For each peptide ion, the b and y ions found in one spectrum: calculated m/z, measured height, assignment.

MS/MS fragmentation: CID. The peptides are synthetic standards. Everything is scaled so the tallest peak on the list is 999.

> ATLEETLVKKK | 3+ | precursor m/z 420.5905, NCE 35
(138.108, 1) [y2^2+]
(147.113, 3) [y1]
(173.092, 82) [b2]
(202.155, 1) [y3^2+]
(251.689, 3) [y4^2+]
(275.208, 2) [y2]
(286.176, 3) [b3]
(308.231, 4) [y5^2+]
(358.755, 27) [y6^2+]
(403.303, 7) [y3]
(415.219, 1) [b4]
(423.276, 5) [y7^2+]
(487.798, 200) [y8^2+]
(493.282, 1) [b9^2+]
(502.371, 5) [y4]
(544.340, 999) [y9^2+]
(557.329, 15) [b10^2+]
(594.864, 99) [y10^2+]
(615.455, 1) [y5]
(645.309, 1) [b6]
(716.503, 1) [y6]
(758.393, 1) [b7]
(845.545, 1) [y7]
(857.461, 1) [b8]
(974.588, 1) [y8]
(985.556, 1) [b9]

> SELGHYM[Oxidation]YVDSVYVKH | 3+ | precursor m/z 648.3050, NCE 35
(192.124, 1) [y3^2+]
(217.082, 120) [b2]
(273.655, 48) [y4^2+]
(284.172, 90) [y2]
(323.190, 45) [y5^2+]
(330.166, 37) [b3]
(344.158, 1) [b6^2+]
(366.706, 185) [y6^2+]
(383.240, 80) [y3]
(387.187, 16) [b4]
(417.676, 32) [b7^2+]
(424.219, 142) [y7^2+]
(473.753, 66) [y8^2+]
(499.208, 185) [b8^2+]
(524.246, 59) [b5]
(546.303, 780) [y4]
(548.742, 188) [b9^2+]
(555.285, 149) [y9^2+]
(606.255, 224) [b10^2+]
(628.803, 42) [y10^2+]
(687.310, 49) [b6]
(699.306, 54) [b12^2+]
(710.334, 165) [y11^2+]
(732.404, 329) [y6]
(778.864, 226) [y12^2+]
(780.837, 194) [b13^2+]
(807.375, 640) [y13^2+]
(830.372, 130) [b14^2+]
(834.345, 238) [b7]
(847.431, 911) [y7]
(863.917, 999) [y14^2+]
(894.419, 72) [b15^2+]
(928.438, 25) [y15^2+]
(946.499, 77) [y8]
(997.408, 385) [b8]
(1096.477, 131) [b9]
(1109.563, 24) [y9]
(1211.504, 131) [b10]
(1256.598, 7) [y10]
(1298.536, 53) [b11]
(1397.604, 41) [b12]
(1419.661, 7) [y11]
(1560.667, 19) [b13]
(1659.736, 48) [b14]

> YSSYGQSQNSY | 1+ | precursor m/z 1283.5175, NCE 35
(383.156, 36) [y3]
(501.198, 25) [b4]
(511.215, 91) [y4]
(558.219, 30) [b5]
(598.247, 295) [y5]
(686.278, 362) [b6]
(726.305, 150) [y6]
(773.310, 210) [b7]
(783.327, 611) [y7]
(901.369, 449) [b8]
(946.390, 726) [y8]
(1015.412, 931) [b9]
(1033.422, 873) [y9]
(1102.444, 999) [b10]
(1120.454, 97) [y10]

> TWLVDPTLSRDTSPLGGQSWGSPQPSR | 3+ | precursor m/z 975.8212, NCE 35
(288.134, 81) [b2]
(336.177, 1) [y6^2+]
(359.204, 54) [y3]
(364.688, 2) [y7^2+]
(401.218, 105) [b3]
(457.728, 1) [y8^2+]
(487.262, 3) [y4]
(500.287, 33) [b4]
(501.244, 15) [y9^2+]
(565.273, 9) [y10^2+]
(584.315, 136) [y5]
(585.319, 29) [b10^2+]
(593.784, 11) [y11^2+]
(615.314, 113) [b5]
(622.294, 27) [y12^2+]
(642.833, 2) [b11^2+]
(671.347, 71) [y6]
(678.836, 5) [y13^2+]
(693.357, 4) [b12^2+]
(712.366, 7) [b6]
(727.363, 192) [y14^2+]
(728.369, 230) [y7]
(736.873, 22) [b13^2+]
(770.879, 73) [y15^2+]
(785.399, 6) [b14^2+]
(813.414, 14) [b7]
(821.403, 29) [y16^2+]
(841.941, 48) [b15^2+]
(870.452, 19) [b16^2+]
(878.916, 21) [y17^2+]
(898.963, 14) [b17^2+]
(914.448, 98) [y8]
(926.498, 32) [b8]
(956.967, 37) [y18^2+]
(962.992, 39) [b18^2+]
(1000.483, 133) [y19^2+]
(1001.480, 106) [y9]
(1006.508, 63) [b19^2+]
(1013.530, 7) [b9]
(1057.025, 37) [y20^2+]
(1099.547, 132) [b20^2+]
(1107.549, 20) [y21^2+]
(1128.058, 59) [b21^2+]
(1129.538, 29) [y10]
(1156.075, 999) [y22^2+]
(1169.631, 14) [b10]
(1171.574, 165) [b22^2+]
(1186.560, 32) [y11]
(1213.588, 929) [y23^2+]
(1220.101, 5) [b23^2+]
(1243.581, 64) [y12]
(1263.123, 753) [y24^2+]
(1284.130, 79) [b24^2+]
(1284.658, 144) [b11]
(1319.665, 934) [y25^2+]
(1356.666, 7) [y13]
(1376.172, 21) [b26^2+]
(1385.706, 47) [b12]
(1453.718, 34) [y14]
(1472.738, 106) [b13]
(1540.750, 8) [y15]
(1641.798, 5) [y16]
(1682.875, 20) [b15]
(1739.896, 5) [b16]
(1796.918, 1) [b17]
(1924.976, 2) [b18]

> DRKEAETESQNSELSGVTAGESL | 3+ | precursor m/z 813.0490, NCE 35
(300.659, 10) [b5^2+]
(348.177, 17) [y3]
(365.180, 6) [b6^2+]
(400.230, 6) [b3]
(405.198, 47) [y4]
(476.235, 39) [y5]
(577.283, 132) [y6]
(587.770, 53) [b10^2+]
(600.310, 8) [b5]
(676.351, 28) [y7]
(688.308, 11) [b12^2+]
(729.353, 114) [b6]
(733.373, 87) [y8]
(752.829, 319) [b13^2+]
(820.405, 5) [y9]
(830.400, 17) [b7]
(852.887, 93) [b15^2+]
(881.398, 76) [b16^2+]
(930.932, 723) [b17^2+]
(933.489, 84) [y10]
(959.443, 74) [b8]
(981.456, 302) [b18^2+]
(1016.975, 515) [b19^2+]
(1045.485, 235) [b20^2+]
(1046.475, 23) [b9]
(1062.531, 76) [y11]
(1083.506, 35) [y21^2+]
(1110.007, 999) [b21^2+]
(1149.563, 16) [y12]
(1153.523, 308) [b22^2+]
(1174.533, 23) [b10]
(1391.665, 5) [y14]
(1478.697, 4) [y15]
(1708.787, 3) [y17]

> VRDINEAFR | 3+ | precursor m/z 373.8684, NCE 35
(161.597, 5) [y2^2+]
(175.119, 86) [y1]
(186.106, 10) [b3^2+]
(197.116, 53) [y3^2+]
(242.648, 55) [b4^2+]
(256.177, 19) [b2]
(261.637, 52) [y4^2+]
(299.669, 397) [b5^2+]
(318.659, 165) [y5^2+]
(322.187, 999) [y2]
(364.190, 775) [b6^2+]
(371.204, 4) [b3]
(393.224, 592) [y3]
(399.709, 320) [b7^2+]
(432.714, 11) [y7^2+]
(473.243, 17) [b8^2+]
(484.288, 198) [b4]
(510.765, 33) [y8^2+]
(522.267, 301) [y4]
(598.331, 88) [b5]
(636.310, 40) [y5]
(727.373, 55) [b6]
(749.394, 1) [y6]
(798.410, 2) [b7]

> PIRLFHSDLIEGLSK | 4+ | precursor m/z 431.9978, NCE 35
(147.113, 17) [y1]
(174.118, 4) [y3^2+]
(184.126, 1) [b3^2+]
(202.629, 19) [y4^2+]
(211.144, 1) [b2]
(234.145, 74) [y2]
(240.668, 2) [b4^2+]
(255.490, 3) [b6^3+]
(267.150, 45) [y5^2+]
(284.501, 2) [b7^3+]
(314.202, 1) [b5^2+]
(322.843, 64) [b8^3+]
(323.692, 67) [y6^2+]
(347.229, 29) [y3]
(367.245, 2) [b3]
(380.234, 13) [y7^2+]
(404.250, 374) [y4]
(426.248, 1) [b7^2+]
(437.748, 1) [y8^2+]
(453.582, 3) [y12^3+]
(480.329, 2) [b4]
(481.264, 4) [y9^2+]
(483.761, 94) [b8^2+]
(526.959, 52) [b14^3+]
(533.293, 601) [y5]
(540.303, 999) [b9^2+]
(543.310, 10) [y14^3+]
(549.793, 12) [y10^2+]
(596.846, 356) [b10^2+]
(623.327, 1) [y11^2+]
(627.398, 4) [b5]
(646.377, 34) [y6]
(661.367, 87) [b11^2+]
(679.869, 1) [y12^2+]
(689.878, 58) [b12^2+]
(746.420, 3) [b13^2+]
(759.461, 8) [y7]
(764.457, 3) [b6]
(851.489, 1) [b7]
(874.488, 1) [y8]
(961.520, 1) [y9]
(966.516, 1) [b8]
(1079.600, 1) [b9]

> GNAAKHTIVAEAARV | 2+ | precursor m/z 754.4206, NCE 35
(243.109, 66) [b3]
(274.187, 25) [y2]
(314.146, 100) [b4]
(345.224, 6) [y3]
(397.219, 11) [b8^2+]
(414.751, 7) [y8^2+]
(416.262, 91) [y4]
(442.241, 36) [b5]
(465.274, 13) [y9^2+]
(533.804, 86) [y10^2+]
(545.304, 80) [y5]
(579.300, 31) [b6]
(582.312, 28) [b12^2+]
(597.851, 98) [y11^2+]
(616.341, 107) [y6]
(633.370, 61) [y12^2+]
(668.888, 67) [y13^2+]
(680.347, 49) [b7]
(695.881, 161) [b14^2+]
(715.410, 186) [y7]
(725.910, 10) [y14^2+]
(793.432, 84) [b8]
(828.494, 210) [y8]
(892.500, 92) [b9]
(929.541, 501) [y9]
(963.537, 45) [b10]
(1066.600, 999) [y10]
(1092.580, 60) [b11]
(1163.617, 7) [b12]
(1194.695, 79) [y11]
(1234.654, 21) [b13]
(1265.732, 13) [y12]

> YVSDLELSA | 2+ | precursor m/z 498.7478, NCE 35
(177.087, 168) [y2]
(263.139, 66) [b2]
(290.171, 428) [y3]
(350.171, 29) [b3]
(419.214, 379) [y4]
(465.198, 75) [b4]
(532.298, 39) [y5]
(578.282, 404) [b5]
(647.325, 37) [y6]
(707.325, 999) [b6]
(734.357, 85) [y7]
(820.409, 491) [b7]
(833.425, 2) [y8]
(907.441, 212) [b8]

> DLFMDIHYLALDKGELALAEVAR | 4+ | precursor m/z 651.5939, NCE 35
(229.118, 24) [b2]
(246.156, 12) [y2]
(273.156, 17) [y5^2+]
(329.698, 22) [y6^2+]
(345.224, 45) [y3]
(365.216, 14) [y7^2+]
(376.187, 27) [b3]
(386.228, 6) [y11^3+]
(424.570, 18) [y12^3+]
(436.702, 3) [b7^2+]
(462.265, 86) [y13^3+]
(474.267, 148) [y4]
(486.280, 15) [y9^2+]
(507.227, 17) [b4]
(518.234, 22) [b8^2+]
(523.638, 23) [y15^3+]
(525.934, 7) [b13^3+]
(544.941, 12) [b14^3+]
(545.304, 172) [y5]
(587.955, 22) [b15^3+]
(610.294, 106) [b10^2+]
(622.254, 26) [b5]
(623.679, 999) [y17^3+]
(625.650, 97) [b16^3+]
(636.351, 41) [y12^2+]
(658.388, 54) [y6]
(661.374, 17) [y18^3+]
(687.024, 99) [b18^3+]
(692.893, 30) [y13^2+]
(699.716, 29) [y19^3+]
(724.350, 18) [b12^2+]
(728.412, 42) [y14^2+]
(729.425, 41) [y7]
(735.338, 22) [b6]
(743.396, 133) [y20^3+]
(753.717, 37) [b20^3+]
(784.954, 29) [y15^2+]
(788.397, 170) [b13^2+]
(810.419, 39) [b22^3+]
(830.114, 13) [y22^3+]
(842.509, 29) [y8]
(866.486, 18) [y16^2+]
(872.397, 17) [b7]
(881.429, 41) [b15^2+]
(935.015, 12) [y17^2+]
(937.971, 100) [b16^2+]
(971.552, 2) [y9]
(973.490, 284) [b17^2+]
(1028.573, 6) [y10]
(1035.460, 12) [b8]
(1049.071, 1) [y19^2+]
(1065.551, 11) [b19^2+]
(1114.591, 1) [y20^2+]
(1130.072, 30) [b20^2+]
(1148.544, 9) [b9]
(1156.668, 5) [y11]
(1219.582, 4) [b10]
(1244.667, 1) [y22^2+]
(1332.666, 16) [b11]
(1447.693, 7) [b12]

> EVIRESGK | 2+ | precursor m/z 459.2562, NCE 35
(147.113, 197) [y1]
(204.134, 200) [y2]
(210.608, 8) [y4^2+]
(229.118, 224) [b2]
(291.166, 999) [y3]
(314.177, 11) [b5^2+]
(342.202, 48) [b3]
(345.201, 284) [y6^2+]
(357.693, 14) [b6^2+]
(386.203, 42) [b7^2+]
(394.735, 716) [y7^2+]
(420.209, 189) [y4]
(498.303, 132) [b4]
(576.310, 340) [y5]
(627.346, 937) [b5]
(689.394, 966) [y6]
(714.378, 250) [b6]
(771.400, 859) [b7]
(788.462, 689) [y7]